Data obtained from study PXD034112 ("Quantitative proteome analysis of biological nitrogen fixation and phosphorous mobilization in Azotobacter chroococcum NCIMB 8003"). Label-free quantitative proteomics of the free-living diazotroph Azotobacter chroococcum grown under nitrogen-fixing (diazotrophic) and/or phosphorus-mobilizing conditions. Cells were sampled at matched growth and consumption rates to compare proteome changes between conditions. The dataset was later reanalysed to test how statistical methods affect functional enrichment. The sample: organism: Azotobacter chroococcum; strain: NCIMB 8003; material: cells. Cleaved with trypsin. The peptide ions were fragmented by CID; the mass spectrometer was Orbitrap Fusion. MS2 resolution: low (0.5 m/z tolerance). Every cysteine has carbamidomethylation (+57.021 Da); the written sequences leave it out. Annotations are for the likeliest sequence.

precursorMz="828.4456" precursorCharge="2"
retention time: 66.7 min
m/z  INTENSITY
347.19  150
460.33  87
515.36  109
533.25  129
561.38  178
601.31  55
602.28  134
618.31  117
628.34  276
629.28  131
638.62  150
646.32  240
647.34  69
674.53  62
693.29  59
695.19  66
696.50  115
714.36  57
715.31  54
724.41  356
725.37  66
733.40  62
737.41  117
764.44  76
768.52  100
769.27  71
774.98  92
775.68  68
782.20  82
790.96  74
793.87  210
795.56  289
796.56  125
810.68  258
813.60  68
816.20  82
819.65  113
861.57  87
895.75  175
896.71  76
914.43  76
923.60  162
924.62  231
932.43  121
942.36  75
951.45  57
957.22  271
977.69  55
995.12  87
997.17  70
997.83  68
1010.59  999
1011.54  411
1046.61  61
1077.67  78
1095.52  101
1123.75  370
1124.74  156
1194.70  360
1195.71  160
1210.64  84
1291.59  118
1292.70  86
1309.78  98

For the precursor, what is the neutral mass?
Mass (neutral) 1654.877 Da, computed as (m/z − 1.00728) × 2.

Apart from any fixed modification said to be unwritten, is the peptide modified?
No, there is none to report.

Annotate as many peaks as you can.
| m/z | ion |
|---|---|
| 347.19 | y(3) +TVK |
| 460.33 | y(4) +I |
| 561.38 | y(5) +T |
| 724.41 | y(6) +Y |
| 795.56 | y(7) +A |
| 923.60 | y(8) +Q |
| 1010.59 | y(9) +S |
| 1123.75 | y(10) +I |
| 1194.70 | y(11) +A |
| 764.44 | y(14)++ +FGE |
| 533.25 | b(6) |
| 646.32 | b(7) +I |
| 733.40 | b(8) +S |
| 861.57 | b(9) +Q |
| 932.43 | b(10) +A |
| 1095.52 | b(11) +Y |
| 1309.78 | b(13) +TI |
| 515.36 | b(6)-H2O |
| 628.34 | b(7)-H2O |
| 914.43 | b(10)-H2O |
| 1077.67 | b(11)-H2O |
| 1291.59 | b(13)-H2O |
| 618.31 | a(7) |
| 819.65 | precursor-H2O++ |
| 629.28 | b(7)-H2O iso1 |
| 647.34 | b(7) iso1 |
| 725.37 | y(6) iso1 |
| 796.56 | y(7) iso1 |
| 1011.54 | y(9) iso1 |
| 1124.74 | y(10) iso1 |
| 1195.71 | y(11) iso1 |
| 1292.70 | b(13)-H2O iso1 |

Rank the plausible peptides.
AGFGEAISQAYTITVK
Estimated confidence: 99%